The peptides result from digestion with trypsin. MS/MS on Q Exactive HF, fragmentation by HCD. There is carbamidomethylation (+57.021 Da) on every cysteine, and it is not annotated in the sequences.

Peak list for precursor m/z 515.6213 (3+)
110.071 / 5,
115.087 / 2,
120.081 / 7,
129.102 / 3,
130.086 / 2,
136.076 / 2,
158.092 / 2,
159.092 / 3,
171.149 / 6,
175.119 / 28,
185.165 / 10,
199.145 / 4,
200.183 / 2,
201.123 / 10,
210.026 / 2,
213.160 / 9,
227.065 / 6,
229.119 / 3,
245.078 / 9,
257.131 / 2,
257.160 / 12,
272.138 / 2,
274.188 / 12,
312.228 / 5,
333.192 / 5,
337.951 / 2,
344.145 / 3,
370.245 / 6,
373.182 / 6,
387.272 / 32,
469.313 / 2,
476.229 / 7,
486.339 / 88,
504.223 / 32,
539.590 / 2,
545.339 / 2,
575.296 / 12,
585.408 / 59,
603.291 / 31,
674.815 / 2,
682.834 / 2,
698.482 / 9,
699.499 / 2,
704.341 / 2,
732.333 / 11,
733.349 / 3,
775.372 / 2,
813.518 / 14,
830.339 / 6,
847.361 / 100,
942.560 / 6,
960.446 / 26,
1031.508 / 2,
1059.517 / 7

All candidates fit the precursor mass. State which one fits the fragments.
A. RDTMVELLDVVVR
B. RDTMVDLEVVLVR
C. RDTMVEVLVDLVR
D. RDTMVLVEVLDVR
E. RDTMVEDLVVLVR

The answer is E, RDTMVEDLVVLVR. Totals of matched b and y ions: 9 for A, 12 for B, 10 for C, 7 for D and 15 for E.

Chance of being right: 0.99
Peak annotations: 158.092 y1-NH3, 171.149 internal VV-CO, 175.119 y1, 185.165 internal LV-CO, 199.145 internal VV, 201.123 internal VE-CO, 213.160 internal LV, 227.065 internal ED-H2O, 229.119 internal VE, 245.078 internal ED, 257.160 y2-NH3, 272.138 b2, 274.188 y2, 312.228 internal LVV, 344.145 internal VED, 370.245 y3-NH3, 373.182 b3, 387.272 y3, 469.313 y4-NH3, 476.229 a4, 486.339 y4, 504.223 b4, 575.296 a5, 585.408 y5, 603.291 b5, 704.341 a6, 732.333 b6, 813.518 y7, 830.339 b7-NH3, 847.361 b7, 942.560 y8, 960.446 b8, 1059.517 b9